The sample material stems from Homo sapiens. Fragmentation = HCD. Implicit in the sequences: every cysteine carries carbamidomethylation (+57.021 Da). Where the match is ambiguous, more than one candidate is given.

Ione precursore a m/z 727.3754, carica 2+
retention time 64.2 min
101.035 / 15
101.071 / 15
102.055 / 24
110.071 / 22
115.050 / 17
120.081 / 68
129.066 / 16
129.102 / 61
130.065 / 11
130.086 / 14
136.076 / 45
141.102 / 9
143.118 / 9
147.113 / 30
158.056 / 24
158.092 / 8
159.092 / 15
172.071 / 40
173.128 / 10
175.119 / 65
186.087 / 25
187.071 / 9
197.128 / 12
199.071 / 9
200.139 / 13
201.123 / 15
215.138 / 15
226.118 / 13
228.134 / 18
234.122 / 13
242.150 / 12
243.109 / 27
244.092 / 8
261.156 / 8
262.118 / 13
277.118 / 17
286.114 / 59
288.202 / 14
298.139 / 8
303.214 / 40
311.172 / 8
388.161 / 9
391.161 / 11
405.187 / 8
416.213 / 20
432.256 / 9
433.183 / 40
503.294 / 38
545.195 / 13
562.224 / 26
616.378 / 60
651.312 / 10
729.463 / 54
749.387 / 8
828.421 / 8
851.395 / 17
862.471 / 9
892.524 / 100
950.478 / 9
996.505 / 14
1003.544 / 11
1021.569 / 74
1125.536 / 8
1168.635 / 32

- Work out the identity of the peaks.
  y1+ 175.119, y2+ 303.214, y3+ 432.256, y4+ 503.294, y5+ 616.378, y6+ 729.463, y7+ 892.524, y8+ 1021.569, y9+ 1168.635, b1+ 101.035, b2+ 172.071, b3+ 286.114, b4+ 433.183, b5+ 562.224, y1-NH3+ 158.092, b5-NH3+ 545.195, a4+ 405.187, int AN 186.087, int NF-CO 234.122, int NF 262.118, int FE 277.118, int NFE 391.161, E immonium 102.055, F immonium 120.081, Y immonium 136.076

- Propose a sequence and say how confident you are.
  {"[Carbamyl]-GANFEYIIAEKR": "99%"}

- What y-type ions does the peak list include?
  y1, y2, y3, y4, y5, y6, y7, y8 and y9.

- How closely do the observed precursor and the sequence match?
  With a calculated m/z of 727.3753, the error comes to +0.1 ppm.

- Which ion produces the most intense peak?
  That peak, m/z 892.524, is y7+: the last 7 residues (YIIAEKR), charge 1+.

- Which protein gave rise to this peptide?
  Enoyl-CoA hydratase, mitochondrial (ECHS1, P30084), residues 30 to 41.